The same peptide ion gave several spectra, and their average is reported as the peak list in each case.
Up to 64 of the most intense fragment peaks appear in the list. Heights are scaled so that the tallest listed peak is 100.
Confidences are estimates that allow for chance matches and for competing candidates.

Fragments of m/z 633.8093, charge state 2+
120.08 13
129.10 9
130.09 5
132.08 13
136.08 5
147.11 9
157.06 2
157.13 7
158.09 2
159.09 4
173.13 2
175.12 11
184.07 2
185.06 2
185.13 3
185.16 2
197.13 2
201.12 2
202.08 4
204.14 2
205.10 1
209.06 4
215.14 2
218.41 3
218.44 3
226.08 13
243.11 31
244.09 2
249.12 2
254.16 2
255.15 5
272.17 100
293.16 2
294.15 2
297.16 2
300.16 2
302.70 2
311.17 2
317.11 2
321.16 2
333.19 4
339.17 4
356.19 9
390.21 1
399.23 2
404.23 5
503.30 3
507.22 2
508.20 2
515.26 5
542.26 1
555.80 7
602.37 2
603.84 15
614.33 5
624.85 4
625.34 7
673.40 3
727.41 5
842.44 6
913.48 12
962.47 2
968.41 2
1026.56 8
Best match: SNDNYAVVAWK
Confidence: highly likely
Mods: none
Calculated monoisotopic mass: 1265.6041 Da
Intensity explained: 15%
Bond coverage: 8 of 10
Stretches of unproven order: S1-N2, N4-Y5
Assignments:
120.08 13 ?
129.10 9 y1-H2O
130.09 5 y1-NH3
132.08 13 ?
136.08 5 imm(Y)
147.11 9 y1
157.06 2 ?
157.13 7 ?
158.09 2 ?
159.09 4 imm(W)
173.13 2 ?
175.12 11 ?
184.07 2 b2-H2O
185.06 2 b2-NH3
185.13 3 ?
185.16 2 ?
197.13 2 ?
201.12 2 ?
202.08 4 b2
204.14 2 ?
205.10 1 ?
209.06 4 ?
215.14 2 ?
218.41 3 ?
218.44 3 ?
226.08 13 ?
243.11 31 ?
244.09 2 ?
249.12 2 ?
254.16 2 ?
255.15 5 ?
272.17 100 ?
293.16 2 ?
294.15 2 ?
297.16 2 ?
300.16 2 ?
302.70 2 ?
311.17 2 ?
317.11 2 b3
321.16 2 ?
333.19 4 y2
339.17 4 ?
356.19 9 ?
390.21 1 ?
399.23 2 ?
404.23 5 y3
503.30 3 y4
507.22 2 ?
508.20 2 ?
515.26 5 ?
542.26 1 ?
555.80 7 ?
602.37 2 y5
603.84 15 ?
614.33 5 ?
624.85 4 ?
625.34 7 ?
673.40 3 y6
727.41 5 ?
842.44 6 ?
913.48 12 ?
962.47 2 ?
968.41 2 ?
1026.56 8 ?

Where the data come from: The material is from Escherichia coli. Fragmentation used: HCD.